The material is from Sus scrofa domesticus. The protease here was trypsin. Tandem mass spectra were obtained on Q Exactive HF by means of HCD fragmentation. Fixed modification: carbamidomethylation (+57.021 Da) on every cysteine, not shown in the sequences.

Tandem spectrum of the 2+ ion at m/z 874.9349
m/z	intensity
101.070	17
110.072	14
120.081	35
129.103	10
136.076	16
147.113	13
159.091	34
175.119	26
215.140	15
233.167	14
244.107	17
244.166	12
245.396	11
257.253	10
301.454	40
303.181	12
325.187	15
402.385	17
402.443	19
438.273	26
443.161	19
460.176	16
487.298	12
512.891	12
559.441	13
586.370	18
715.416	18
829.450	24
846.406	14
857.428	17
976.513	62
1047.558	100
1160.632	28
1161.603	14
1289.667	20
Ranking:
#1 WGTDELAFNEVLAQR | near certain
Molecular formula: C78H117N21O25
Theoretical neutral mass: 1747.8529 Da
Precursor mass error: +1.3 ppm
Cleavages seen: 11 of 14
Residues the ladder does not order: W1-G2, T3-D4, L12-A13
Fragment annotation: 101.070 [immonium Q], 120.081 [immonium F], 159.091 [immonium W], 175.119 [y1], 244.107 [b2], 303.181 [y2], 460.176 [b4], 487.298 [y4], 586.370 [y5], 715.416 [y6], 829.450 [y7], 976.513 [y8], 1047.558 [y9], 1160.632 [y10], 1289.667 [y11]